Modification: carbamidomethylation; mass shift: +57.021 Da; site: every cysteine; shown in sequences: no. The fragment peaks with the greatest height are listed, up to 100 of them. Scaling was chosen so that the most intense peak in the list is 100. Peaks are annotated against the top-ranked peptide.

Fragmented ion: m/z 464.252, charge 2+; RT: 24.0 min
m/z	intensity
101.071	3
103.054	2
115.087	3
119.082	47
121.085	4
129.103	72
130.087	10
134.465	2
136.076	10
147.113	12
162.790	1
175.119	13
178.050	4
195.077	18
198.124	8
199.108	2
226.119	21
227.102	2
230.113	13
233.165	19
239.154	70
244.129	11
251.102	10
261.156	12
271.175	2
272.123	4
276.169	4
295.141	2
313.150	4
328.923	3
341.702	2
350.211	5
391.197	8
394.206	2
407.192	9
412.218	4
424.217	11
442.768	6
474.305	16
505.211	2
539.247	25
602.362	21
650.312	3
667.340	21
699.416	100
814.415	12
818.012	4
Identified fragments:
147.113: y1 +K
424.217: y3 +YN
539.247: y4 +D
814.415: y6 +FK
261.156: b2 +LF
667.340: b5 +KDY
391.197: b6²⁺ +N
129.103: y1-H2O
130.087: y1-NH3
244.129: y2-NH3
407.192: y3-NH3
650.312: b5-NH3
233.165: a2
136.076: imm(Y)
Peptide call: LFKDYNK
Certainty: 99%
Modifications: none | Molecular formula: C44H66N10O12 | Calculated mass: 926.4862 Da | Matched intensity: 36% | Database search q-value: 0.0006 | Order taken from the database: none

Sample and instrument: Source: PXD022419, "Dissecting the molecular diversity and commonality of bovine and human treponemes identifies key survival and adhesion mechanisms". Sample details: material: cell pellet. The peptides result from digestion with trypsin. The measurements were made on Q Exactive.